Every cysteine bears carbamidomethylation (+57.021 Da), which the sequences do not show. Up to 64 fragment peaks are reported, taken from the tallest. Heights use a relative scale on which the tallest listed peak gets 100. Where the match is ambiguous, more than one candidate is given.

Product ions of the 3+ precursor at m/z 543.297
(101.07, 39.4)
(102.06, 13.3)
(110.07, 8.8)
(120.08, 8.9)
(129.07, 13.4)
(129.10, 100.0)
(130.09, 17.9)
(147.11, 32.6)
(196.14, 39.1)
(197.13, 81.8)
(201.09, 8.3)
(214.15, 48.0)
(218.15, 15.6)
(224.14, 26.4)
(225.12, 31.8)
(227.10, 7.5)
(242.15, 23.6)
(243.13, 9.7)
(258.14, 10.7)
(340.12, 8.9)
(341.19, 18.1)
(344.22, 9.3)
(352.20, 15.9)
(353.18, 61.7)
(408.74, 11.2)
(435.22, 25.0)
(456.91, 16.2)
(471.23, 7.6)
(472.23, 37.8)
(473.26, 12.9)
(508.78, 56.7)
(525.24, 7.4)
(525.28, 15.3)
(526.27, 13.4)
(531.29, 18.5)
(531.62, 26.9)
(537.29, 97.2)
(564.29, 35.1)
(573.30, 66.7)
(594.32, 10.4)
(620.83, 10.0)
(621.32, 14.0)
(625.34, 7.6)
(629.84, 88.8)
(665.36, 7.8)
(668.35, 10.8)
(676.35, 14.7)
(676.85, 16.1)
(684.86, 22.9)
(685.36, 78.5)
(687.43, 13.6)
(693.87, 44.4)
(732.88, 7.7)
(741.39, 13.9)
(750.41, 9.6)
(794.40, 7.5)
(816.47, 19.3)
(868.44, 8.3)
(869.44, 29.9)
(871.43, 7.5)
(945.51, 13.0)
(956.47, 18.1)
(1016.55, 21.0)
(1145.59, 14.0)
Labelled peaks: 147.11 y1 +K, 687.43 y5, 344.22 y5++, 816.47 y6 +E, 408.74 y6++, 945.51 y7 +E, 473.26 y7++, 1016.55 y8 +A, 508.78 y8++, 1145.59 y9 +E, 573.30 y9++, 629.84 y10++ +L, 693.87 y11++ +Q, 750.41 y12++ +L, 242.15 b2 +QL, 741.39 b12++, 129.10 y1-H2O, 130.09 y1-NH3, 258.14 y2-NH3, 564.29 y9-H2O++, 621.32 y10-NH3++, 684.86 y11-H2O++, 685.36 y11-NH3++, 224.14 b2-H2O, 225.12 b2-NH3, 352.20 b3-H2O, 353.18 b3-NH3, 594.32 b5-H2O, 665.36 b6-H2O, 794.40 b7-H2O, 668.35 b11-H2O++, 101.07 a1, 214.15 a2, 537.29 p-H2O+++, 201.09 internal EA, 243.13 internal LE, 102.06 imm. E
Putative peptide: QLQLEAEEQRKQK
P(correct): 0.99
Share of listed intensity explained: 70%
Backbone bonds with an ion: 9 of 12
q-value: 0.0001
Protein match: Leucine-rich repeat-containing protein 47 (LRRC47, Q8N1G4)
Location: 415-427
Order not fixed by the main ion series: Q9-Q12

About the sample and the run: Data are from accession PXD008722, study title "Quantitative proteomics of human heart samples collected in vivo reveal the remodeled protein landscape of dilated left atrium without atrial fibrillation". Source organism: Homo sapiens. Conditions of this sample: material: right atrium biopsy; clinical group: mitral valve regurgitation; fraction: 3. The proteins underwent trypsin digestion. Setup: Q Exactive, HCD.